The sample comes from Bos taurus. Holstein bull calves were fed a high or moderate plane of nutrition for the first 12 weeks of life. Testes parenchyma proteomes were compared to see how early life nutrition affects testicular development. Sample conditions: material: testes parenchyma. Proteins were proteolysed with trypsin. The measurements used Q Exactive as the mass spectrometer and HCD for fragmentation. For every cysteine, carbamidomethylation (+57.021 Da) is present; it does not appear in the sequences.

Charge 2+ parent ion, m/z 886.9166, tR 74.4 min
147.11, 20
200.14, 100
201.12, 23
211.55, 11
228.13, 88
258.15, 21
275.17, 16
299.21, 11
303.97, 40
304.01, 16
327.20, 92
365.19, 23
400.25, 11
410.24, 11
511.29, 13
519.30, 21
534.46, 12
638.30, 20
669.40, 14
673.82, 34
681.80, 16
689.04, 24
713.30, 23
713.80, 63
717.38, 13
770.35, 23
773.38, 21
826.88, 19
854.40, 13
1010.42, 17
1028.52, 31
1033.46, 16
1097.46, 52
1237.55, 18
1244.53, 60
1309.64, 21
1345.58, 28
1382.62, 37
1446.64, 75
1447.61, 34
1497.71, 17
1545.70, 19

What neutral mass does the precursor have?
1771.819 Da, obtained as 2 × (m/z − 1.00728).

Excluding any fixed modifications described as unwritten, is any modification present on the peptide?
Yes, this peptide has oxidation on M9.

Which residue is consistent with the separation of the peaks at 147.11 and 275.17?
Here the gap is 128.06, a match for glutamine (Q) with its residue mass of 128.06.

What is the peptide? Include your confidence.
NLVTTFSNM[Oxidation]DDMLQK
Confidence in the match: 0.95
Competing matches: none in contention

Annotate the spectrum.
y(1) = 147.11; a(2) = 200.14; internal VT = 201.12; b(2) = 228.13; y(2)-NH3 = 258.15; y(2) = 275.17; a(3) = 299.21; b(3) = 327.20; b(4)-H2O = 410.24; b(5)-H2O = 511.29; y(4) = 519.30; y(8) = 1010.42; y(9)-CH4SO = 1033.46; y(9) = 1097.46; y(10) = 1244.53; y(11) = 1345.58; y(12)-CH4SO = 1382.62; y(12) = 1446.64; y(13) = 1545.70

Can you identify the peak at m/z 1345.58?
The ion y(11) accounts for m/z 1345.58: the last 11 residues (TFSNMDDMLQK), charge 1+.